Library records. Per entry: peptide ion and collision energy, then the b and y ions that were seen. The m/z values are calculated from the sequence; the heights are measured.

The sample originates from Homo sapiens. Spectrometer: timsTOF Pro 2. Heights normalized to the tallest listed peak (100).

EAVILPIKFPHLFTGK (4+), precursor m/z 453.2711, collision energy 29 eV
pk 351.700 70 = y6²⁺
pk 452.250 40 = y4
pk 623.371 40 = b11²⁺
pk 623.376 34 = b6
pk 702.393 62 = y6
pk 799.446 35 = y7
pk 946.515 100 = y8
pk 1074.609 20 = y9

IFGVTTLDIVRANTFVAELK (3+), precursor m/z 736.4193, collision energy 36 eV
pk 260.197 12 = y2
pk 261.160 16 = b2
pk 318.181 24 = b3
pk 353.710 14 = y6²⁺
pk 389.239 13 = y3
pk 417.250 18 = b4
pk 460.277 20 = y4
pk 461.256 10 = y8²⁺
pk 518.297 15 = b5
pk 559.345 8 = y5
pk 574.825 11 = y10²⁺
pk 619.345 8 = b6
pk 624.359 15 = y11²⁺
pk 680.901 14 = y12²⁺
pk 706.413 11 = y6
pk 738.414 34 = y13²⁺
pk 794.956 11 = y14²⁺
pk 807.461 14 = y7
pk 845.480 32 = y15²⁺
pk 874.491 10 = b16²⁺
pk 896.004 100 = y16²⁺
pk 921.504 14 = y8
pk 945.538 15 = y17²⁺
pk 974.049 60 = y18²⁺
pk 974.531 10 = b18²⁺
pk 992.541 10 = y9
pk 1031.073 12 = b19²⁺
pk 1047.583 38 = y19²⁺
pk 1059.609 3 = b10
pk 1247.711 7 = y11

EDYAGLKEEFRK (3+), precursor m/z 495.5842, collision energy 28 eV
pk 354.687 18 = y5²⁺
pk 408.140 11 = b3
pk 418.735 19 = y6²⁺
pk 450.282 16 = y3
pk 475.277 18 = y7²⁺
pk 503.788 72 = y8²⁺
pk 536.199 6 = b5
pk 539.306 100 = y9²⁺
pk 579.325 13 = y4
pk 620.838 68 = y10²⁺
pk 669.820 14 = b11²⁺
pk 678.351 25 = y11²⁺
pk 708.367 36 = y5
pk 836.462 26 = y6
pk 906.420 6 = b8
pk 949.547 9 = y7
pk 1006.568 12 = y8
pk 1077.605 10 = y9

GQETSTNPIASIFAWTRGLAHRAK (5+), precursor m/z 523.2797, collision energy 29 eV
pk 416.178 42 = b4
pk 454.780 44 = y8²⁺
pk 505.304 57 = y9²⁺
pk 582.347 12 = y5
pk 598.344 10 = y10²⁺
pk 633.863 100 = y11²⁺
pk 707.397 61 = y12²⁺
pk 718.300 26 = b7
pk 752.453 29 = y7
pk 763.939 57 = y13²⁺
pk 807.455 45 = y14²⁺
pk 842.973 60 = y15²⁺
pk 948.042 28 = y17²⁺

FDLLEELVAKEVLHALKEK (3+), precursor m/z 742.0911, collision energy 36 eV
pk 263.103 40 = b2
pk 376.187 100 = b3
pk 404.250 33 = y3
pk 419.761 39 = y7²⁺
pk 489.271 31 = b4
pk 517.334 43 = y4
pk 588.372 23 = y5
pk 597.864 29 = y10²⁺
pk 618.313 14 = b5
pk 682.917 34 = y12²⁺
pk 725.430 39 = y6
pk 739.459 11 = y13²⁺
pk 747.356 47 = b6
pk 803.980 70 = y14²⁺
pk 854.469 37 = b15²⁺
pk 860.440 17 = b7
pk 868.501 42 = y15²⁺
pk 925.043 27 = y16²⁺
pk 937.583 25 = y8
pk 975.059 32 = b17²⁺
pk 981.585 37 = y17²⁺
pk 1039.099 21 = y18²⁺
pk 1039.580 52 = b18²⁺
pk 1066.625 22 = y9
pk 1194.720 21 = y10
pk 1287.683 20 = b11
pk 1364.826 9 = y12

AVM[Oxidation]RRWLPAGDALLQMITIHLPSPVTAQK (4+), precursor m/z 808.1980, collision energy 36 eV
pk 414.235 96 = y8²⁺
pk 447.256 60 = y4
pk 539.306 90 = y10²⁺
pk 643.377 100 = y6
pk 702.914 54 = y13²⁺
pk 727.390 86 = b13²⁺
pk 730.409 34 = y7
pk 783.932 60 = b14²⁺
pk 827.462 80 = y8
pk 847.962 66 = b15²⁺
pk 913.482 34 = b16²⁺
pk 929.514 57 = b7
pk 940.546 62 = y9
pk 970.024 88 = b17²⁺
pk 1020.548 50 = b18²⁺
pk 1077.090 51 = b19²⁺
pk 1077.605 63 = y10
pk 1291.737 26 = y12

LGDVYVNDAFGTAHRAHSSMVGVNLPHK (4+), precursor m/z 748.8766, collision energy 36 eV
pk 286.140 89 = b3
pk 385.208 87 = b4
pk 647.340 100 = b6
pk 761.383 42 = b7
pk 876.410 49 = b8
pk 1023.526 22 = y19²⁺
pk 1059.045 64 = y20²⁺
pk 1116.558 44 = y21²⁺
pk 1173.580 73 = y22²⁺
pk 1305.673 6 = y12

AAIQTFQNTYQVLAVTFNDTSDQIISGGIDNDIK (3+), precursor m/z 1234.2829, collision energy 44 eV
pk 485.272 34 = b5
pk 489.267 72 = y4
pk 604.294 40 = y5
pk 717.378 34 = y6
pk 760.399 33 = b7
pk 774.399 59 = y7
pk 831.421 100 = y8
pk 874.442 51 = b8
pk 902.932 23 = y17²⁺
pk 918.453 58 = y9
pk 975.489 22 = b9
pk 976.466 35 = y18²⁺
pk 1026.990 52 = y19²⁺
pk 1031.537 71 = y10
pk 1076.524 5 = y20²⁺
pk 1112.042 76 = y21²⁺
pk 1138.553 57 = b10
pk 1144.621 26 = y11
pk 1168.584 54 = y22²⁺
pk 1218.119 38 = y23²⁺
pk 1266.611 40 = b11
pk 1365.680 38 = b12
pk 1387.706 32 = y13
pk 1414.203 27 = y26²⁺
pk 1471.225 62 = y27²⁺
pk 1474.738 25 = y14
pk 1478.764 44 = b13
pk 1535.254 52 = y28²⁺
pk 1549.801 31 = b14
pk 1648.869 38 = b15

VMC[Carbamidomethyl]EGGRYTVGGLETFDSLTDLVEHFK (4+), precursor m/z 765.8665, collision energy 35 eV
pk 294.181 54 = y2
pk 391.147 39 = b3
pk 431.240 77 = y3
pk 444.235 94 = y7²⁺
pk 520.189 31 = b4
pk 560.283 42 = y4
pk 594.817 73 = y10²⁺
pk 605.771 98 = b11²⁺
pk 634.282 88 = b12²⁺
pk 652.330 44 = y11²⁺
pk 659.351 22 = y5
pk 690.824 71 = b13²⁺
pk 755.345 30 = b14²⁺
pk 772.435 38 = y6
pk 776.388 79 = y13²⁺
pk 790.333 35 = b7
pk 805.869 48 = b15²⁺
pk 840.909 58 = y14²⁺
pk 887.462 39 = y7
pk 925.962 69 = y16²⁺
pk 936.916 47 = b17²⁺
pk 953.397 15 = b8
pk 954.473 74 = y17²⁺
pk 988.510 100 = y8
pk 1004.007 46 = y18²⁺
pk 1054.444 60 = b9
pk 1054.531 45 = y19²⁺
pk 1101.594 43 = y9
pk 1145.012 61 = b21²⁺
pk 1153.513 31 = b10
pk 1188.626 54 = y10
pk 1201.554 56 = b22²⁺
pk 1210.534 34 = b11
pk 1214.113 45 = y21²⁺
pk 1267.556 60 = b12
pk 1303.653 36 = y11
pk 1380.640 34 = b13
pk 1450.721 15 = y12
pk 1509.682 26 = b14

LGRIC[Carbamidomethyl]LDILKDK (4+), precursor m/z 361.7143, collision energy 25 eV
pk 262.140 66 = y2
pk 390.235 100 = y3
pk 503.319 67 = y4
pk 616.403 78 = y5
pk 713.413 48 = b6
pk 731.430 38 = y6
pk 828.440 69 = b7
pk 844.514 69 = y7

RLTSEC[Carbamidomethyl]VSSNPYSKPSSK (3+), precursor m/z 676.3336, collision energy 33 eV
pk 374.176 32 = b6²⁺
pk 418.230 40 = y4
pk 447.240 53 = y8²⁺
pk 467.227 54 = b8²⁺
pk 547.777 100 = y10²⁺
pk 587.315 43 = b5
pk 633.357 53 = y6
pk 747.345 5 = b6
pk 796.420 32 = y7
pk 846.414 55 = b7
pk 893.473 38 = y8
pk 1007.516 41 = y9
pk 1020.478 21 = b9
pk 1134.521 15 = b10

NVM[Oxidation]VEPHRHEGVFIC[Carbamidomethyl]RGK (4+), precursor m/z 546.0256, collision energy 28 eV
pk 390.713 32 = y6²⁺
pk 468.758 77 = y8²⁺
pk 520.266 100 = y4
pk 601.809 55 = y10²⁺
pk 633.350 30 = y5
pk 701.338 35 = b12²⁺
pk 780.419 36 = y6
pk 796.915 27 = y13²⁺
pk 861.436 47 = y14²⁺
pk 910.970 49 = y15²⁺

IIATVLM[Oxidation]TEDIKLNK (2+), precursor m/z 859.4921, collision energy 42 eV
pk 298.213 24 = b3
pk 374.240 34 = y3
pk 399.260 35 = b4
pk 498.329 18 = b5
pk 502.335 30 = y4
pk 611.413 18 = b6
pk 615.419 23 = y5
pk 730.446 21 = y6
pk 859.488 33 = y7
pk 859.496 100 = b8
pk 960.536 11 = y8
pk 1103.565 23 = b10
pk 1107.571 15 = y9
pk 1220.656 17 = y10
pk 1319.724 16 = y11
pk 1420.772 22 = y12
pk 1457.828 17 = b13